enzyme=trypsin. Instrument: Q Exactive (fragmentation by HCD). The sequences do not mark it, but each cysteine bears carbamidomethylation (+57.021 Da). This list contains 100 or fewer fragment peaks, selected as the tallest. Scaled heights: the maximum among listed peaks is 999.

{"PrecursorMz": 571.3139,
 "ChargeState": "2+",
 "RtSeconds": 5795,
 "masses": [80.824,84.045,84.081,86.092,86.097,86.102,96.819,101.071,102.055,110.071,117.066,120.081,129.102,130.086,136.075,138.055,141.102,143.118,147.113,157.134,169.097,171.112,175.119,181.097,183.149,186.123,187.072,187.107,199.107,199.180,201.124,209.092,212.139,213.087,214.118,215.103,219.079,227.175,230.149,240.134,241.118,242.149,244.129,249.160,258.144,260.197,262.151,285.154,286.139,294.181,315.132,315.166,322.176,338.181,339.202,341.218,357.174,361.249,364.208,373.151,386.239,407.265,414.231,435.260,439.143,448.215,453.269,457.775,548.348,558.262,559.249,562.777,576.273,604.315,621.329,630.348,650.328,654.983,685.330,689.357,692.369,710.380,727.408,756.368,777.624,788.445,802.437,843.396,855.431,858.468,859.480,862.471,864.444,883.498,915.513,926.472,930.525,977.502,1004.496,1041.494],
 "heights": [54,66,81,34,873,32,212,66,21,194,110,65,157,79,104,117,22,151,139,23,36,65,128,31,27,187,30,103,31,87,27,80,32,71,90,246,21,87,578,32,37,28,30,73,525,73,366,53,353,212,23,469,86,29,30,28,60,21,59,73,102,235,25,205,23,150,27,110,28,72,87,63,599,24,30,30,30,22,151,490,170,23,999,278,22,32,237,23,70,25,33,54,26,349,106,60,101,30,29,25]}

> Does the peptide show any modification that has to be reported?
The answer is no.

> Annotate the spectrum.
{"175.119": "y1 +R", "262.151": "y2 +S", "448.215": "y4 +AD", "576.273": "y5 +Q", "689.357": "y6 +I", "802.437": "y7 +L", "453.269": "b4", "558.262": "y5-H2O", "559.249": "y5-NH3", "209.092": "b2-H2O", "322.176": "b3-H2O", "435.260": "b4-H2O", "548.348": "b5-H2O", "862.471": "b8-H2O", "102.055": "a1", "199.107": "a2", "315.132": "int(QAD)", "84.045": "imm E-H2O", "86.097": "imm L/I", "101.071": "imm Q"}

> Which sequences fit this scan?
EPILIQADSR
Match probability: 99%
Other possibilities: none close
Probable co-eluting peptide: VDAVASM[Oxidation]LYR [z=2] - b2 215.103, b3 286.139, y2 338.181, y5 685.330, y6 756.368, y8 926.472